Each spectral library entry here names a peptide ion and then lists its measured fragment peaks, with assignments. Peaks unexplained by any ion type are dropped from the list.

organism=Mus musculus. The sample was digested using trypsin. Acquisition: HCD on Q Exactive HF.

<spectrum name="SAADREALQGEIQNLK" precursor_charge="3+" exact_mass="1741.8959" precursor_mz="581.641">
<MZ>129.103 130.087 131.082 147.113 159.077 260.197 374.240 485.271 502.300 615.384 630.286 673.327 701.323 786.412 790.386 801.447 814.407</MZ>
<h>51 31 100 53 42 27 30 25 22 28 23 35 76 54 38 51 47</h>
<label>"y1-H2O" "y1-NH3" "a2" "y1" "b2" "y2" "y3" "y4-NH3" "y4" "y5" "b6" "a7" "b7" "a8" "b15-NH3²⁺" "y7" "b8"</label>
</spectrum>
Confidence: 99%

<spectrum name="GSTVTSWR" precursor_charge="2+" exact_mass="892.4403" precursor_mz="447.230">
<MZ>159.092 175.119 228.098 344.172 361.199 549.279 648.348 749.396</MZ>
<h>12 29 24 11 10 100 26 12</h>
<label>"imm. W" "y1" "b3-H2O" "y2-NH3" "y2" "y4" "y5" "y6"</label>
</spectrum>
Confidence: 99%